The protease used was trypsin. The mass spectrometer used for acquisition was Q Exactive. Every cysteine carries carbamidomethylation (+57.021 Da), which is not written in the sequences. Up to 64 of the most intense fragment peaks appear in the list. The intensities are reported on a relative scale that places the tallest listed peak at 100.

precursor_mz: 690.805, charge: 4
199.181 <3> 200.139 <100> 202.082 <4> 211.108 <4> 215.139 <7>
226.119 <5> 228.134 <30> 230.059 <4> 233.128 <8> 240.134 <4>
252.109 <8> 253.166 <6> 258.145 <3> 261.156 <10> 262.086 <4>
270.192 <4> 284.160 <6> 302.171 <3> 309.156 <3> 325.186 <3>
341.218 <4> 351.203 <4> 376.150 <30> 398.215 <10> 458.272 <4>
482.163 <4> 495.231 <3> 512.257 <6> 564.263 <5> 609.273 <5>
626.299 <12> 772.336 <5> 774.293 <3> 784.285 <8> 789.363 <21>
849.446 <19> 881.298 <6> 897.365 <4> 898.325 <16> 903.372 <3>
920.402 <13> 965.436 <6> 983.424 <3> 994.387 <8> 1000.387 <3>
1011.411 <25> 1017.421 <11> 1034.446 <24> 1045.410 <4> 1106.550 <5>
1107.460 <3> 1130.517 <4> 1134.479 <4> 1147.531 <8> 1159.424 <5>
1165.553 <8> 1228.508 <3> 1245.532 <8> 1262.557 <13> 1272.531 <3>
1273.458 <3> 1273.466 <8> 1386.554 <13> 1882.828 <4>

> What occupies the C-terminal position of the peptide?
Lysine (K)

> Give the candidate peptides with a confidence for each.
- NIINSTNHDDNPYDINMYNNHNK, probability 0.99

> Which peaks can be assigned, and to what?
200.139 -> a2, 376.150 -> int. PYD, 228.134 -> b2, 1034.446 -> y8, 789.363 -> y6, 1262.557 -> y10, 920.402 -> y7, 626.299 -> y5, 1017.421 -> y8-NH3, 261.156 -> y2, 398.215 -> y3, 252.109 -> int. NH, 1245.532 -> y10-NH3, 1147.531 -> y9, 512.257 -> y4, 609.273 -> y5-NH3, 772.336 -> y6-NH3, 211.108 -> b2-NH3, 482.163 -> int. NHDD, 341.218 -> b3, 202.082 -> int. NS, 495.231 -> y4-NH3, 903.372 -> y7-NH3, 1107.460 -> b10-NH3

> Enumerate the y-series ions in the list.
y2, y3, y4, y5, y6, y7, y8, y9 and y10.

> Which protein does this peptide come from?
ABC transporter I family member 1, putative (PF3D7_0319700, O97278), residues 1479 to 1501.

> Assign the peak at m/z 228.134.
The annotation at m/z 228.134 is b2, which stands for the first 2 residues (NI), charge 1+.